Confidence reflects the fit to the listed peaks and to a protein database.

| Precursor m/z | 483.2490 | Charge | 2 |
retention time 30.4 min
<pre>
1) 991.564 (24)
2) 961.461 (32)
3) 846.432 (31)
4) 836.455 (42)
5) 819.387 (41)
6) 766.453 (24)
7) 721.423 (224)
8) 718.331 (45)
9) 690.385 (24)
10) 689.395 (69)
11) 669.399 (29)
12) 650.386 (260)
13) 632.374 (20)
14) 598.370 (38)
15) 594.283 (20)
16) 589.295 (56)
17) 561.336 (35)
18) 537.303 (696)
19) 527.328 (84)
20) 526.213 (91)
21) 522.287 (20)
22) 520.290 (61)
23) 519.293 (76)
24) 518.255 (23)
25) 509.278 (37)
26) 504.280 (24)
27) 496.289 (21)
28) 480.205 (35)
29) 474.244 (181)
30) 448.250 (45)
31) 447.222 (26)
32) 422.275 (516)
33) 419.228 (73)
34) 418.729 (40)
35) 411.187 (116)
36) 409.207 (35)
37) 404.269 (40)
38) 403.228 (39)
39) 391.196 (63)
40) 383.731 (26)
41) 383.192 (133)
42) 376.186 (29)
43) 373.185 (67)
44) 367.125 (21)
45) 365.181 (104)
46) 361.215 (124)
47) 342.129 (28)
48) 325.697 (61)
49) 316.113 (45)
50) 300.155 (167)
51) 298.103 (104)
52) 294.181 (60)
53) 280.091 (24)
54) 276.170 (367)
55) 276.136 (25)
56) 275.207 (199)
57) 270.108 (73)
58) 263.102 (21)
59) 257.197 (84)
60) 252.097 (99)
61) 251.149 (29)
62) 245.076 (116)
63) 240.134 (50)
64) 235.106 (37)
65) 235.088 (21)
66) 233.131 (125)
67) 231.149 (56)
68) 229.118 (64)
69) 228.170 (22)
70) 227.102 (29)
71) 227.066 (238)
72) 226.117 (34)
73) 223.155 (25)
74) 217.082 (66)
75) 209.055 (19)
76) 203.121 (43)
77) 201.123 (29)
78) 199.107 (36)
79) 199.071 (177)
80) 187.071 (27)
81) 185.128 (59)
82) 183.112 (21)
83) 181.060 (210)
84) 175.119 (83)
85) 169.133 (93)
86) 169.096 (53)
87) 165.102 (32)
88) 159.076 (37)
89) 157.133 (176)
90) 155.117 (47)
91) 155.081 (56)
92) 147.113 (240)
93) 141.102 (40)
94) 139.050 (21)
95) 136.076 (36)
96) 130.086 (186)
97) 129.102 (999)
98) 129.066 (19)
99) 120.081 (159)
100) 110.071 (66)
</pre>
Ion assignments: {"147.113": "y1 +K", "275.207": "y2 +K", "422.275": "y3 +F", "537.303": "y4 +D", "650.386": "y5 +L", "325.697": "y5++", "721.423": "y6 +A", "361.215": "y6++", "836.455": "y7 +D", "418.729": "y7++", "245.076": "b2 +ED", "316.113": "b3 +A", "819.387": "b7", "129.102": "y1-H2O", "130.086": "y1-NH3", "257.197": "y2-H2O", "519.293": "y4-H2O", "632.374": "y5-H2O", "227.066": "b2-H2O", "298.103": "b3-H2O", "411.187": "b4-H2O", "526.213": "b5-H2O", "217.082": "a2", "474.244": "parent-H2O++", "157.133": "int AL-CO", "159.076": "int DA-CO", "185.128": "int AL", "187.071": "int DA", "201.123": "int LD-CO", "229.118": "int LD", "235.106": "int DF-CO", "263.102": "int DF", "276.170": "int FK", "300.155": "int DAL", "376.186": "int LDF", "391.196": "int DFK", "447.222": "int ALDF", "504.280": "int LDFK", "120.081": "imm F"}
Peptide: EDALDFKK (prob. 0.70); else Q[+0.9840]DALDFKK (prob. 0.20)
More than one sequence is compatible with the scan.

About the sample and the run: The sample is from Homo sapiens. Enzyme used for proteolysis: trypsin. Fragmentation type: HCD.